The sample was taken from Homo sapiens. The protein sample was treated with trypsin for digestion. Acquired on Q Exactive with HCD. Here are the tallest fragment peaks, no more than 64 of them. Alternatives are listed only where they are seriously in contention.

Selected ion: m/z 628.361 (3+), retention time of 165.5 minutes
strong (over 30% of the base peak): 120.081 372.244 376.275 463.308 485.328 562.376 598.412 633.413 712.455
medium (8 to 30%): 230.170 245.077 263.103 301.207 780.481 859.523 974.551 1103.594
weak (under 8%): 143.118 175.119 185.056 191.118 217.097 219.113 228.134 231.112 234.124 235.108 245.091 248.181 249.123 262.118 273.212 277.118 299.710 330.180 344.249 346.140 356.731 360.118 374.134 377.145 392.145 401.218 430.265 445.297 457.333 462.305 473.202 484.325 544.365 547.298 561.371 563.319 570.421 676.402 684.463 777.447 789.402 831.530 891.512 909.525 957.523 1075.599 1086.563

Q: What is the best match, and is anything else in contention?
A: [TMT6plex]-AALLNFDEFAVSK[TMT6plex]
Chance of being right: 99%

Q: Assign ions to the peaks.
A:
120.081 → immonium F
191.118 → internal-FA-CO
219.113 → internal-FA
228.134 → internal-LN
230.170 → cleaved tag
234.124 → internal-NF-CO
235.108 → internal-FD-CO
245.077 → internal-DE
249.123 → internal-EF-CO
262.118 → internal-NF
263.103 → internal-FD
273.212 → a1
277.118 → internal-EF
301.207 → b1
344.249 → a2
372.244 → b2
374.134 → internal-FDE-H2O
376.275 → y1
377.145 → internal-NFD
392.145 → internal-FDE
445.297 → y2-H2O
457.333 → a3
463.308 → y2
485.328 → b3
544.365 → y3-H2O
562.376 → y3
570.421 → a4
598.412 → b4
633.413 → y4
684.463 → a5
712.455 → b5
780.481 → y5
831.530 → a6
859.523 → b6
891.512 → y6-H2O
909.525 → y6
957.523 → b7-NH3
974.551 → b7
1075.599 → a8
1086.563 → b8-NH3
1103.594 → b8

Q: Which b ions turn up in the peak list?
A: b1, b2, b3, b4, b5, b6, b7 and b8.

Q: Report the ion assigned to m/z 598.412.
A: The peak at m/z 598.412 is the ion b4, which here means the first 4 residues (AALL), charge 1+.

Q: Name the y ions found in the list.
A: y1, y2, y3, y4, y5 and y6.

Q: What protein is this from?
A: FH1/FH2 domain-containing protein 1 (FHOD1, Q9Y613), residues 718 to 730.